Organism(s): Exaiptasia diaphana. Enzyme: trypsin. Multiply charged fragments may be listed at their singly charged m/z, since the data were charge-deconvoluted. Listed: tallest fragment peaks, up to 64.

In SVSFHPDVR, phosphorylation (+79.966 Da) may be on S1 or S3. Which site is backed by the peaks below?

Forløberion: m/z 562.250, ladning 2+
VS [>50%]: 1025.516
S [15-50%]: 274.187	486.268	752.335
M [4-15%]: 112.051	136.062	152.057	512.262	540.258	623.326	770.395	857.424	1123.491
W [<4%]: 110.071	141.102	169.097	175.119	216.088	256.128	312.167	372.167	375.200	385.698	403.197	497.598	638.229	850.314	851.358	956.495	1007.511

The answer is S1, corresponding to S[Phospho]VSFHPDVR. What is seen for y7 at 857.424 and y8 at 956.495 fits S1 and does not fit S3.

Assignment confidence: almost certain
Marked peaks: 110.07 imm(H), 169.10 b2-H3PO4, 175.12 y1, 256.13 b3-H3PO4, 274.19 y2, 312.17 y5(2+), 372.17 SFH internal, 385.70 y6(2+), 403.20 b4-H3PO4, 486.27 y4, 540.26 b5-H3PO4, 623.33 y5, 638.23 b5, 752.34 b7-H3PO4, 770.40 y6, 850.31 b7, 857.42 y7, 956.50 y8, 1123.49 prec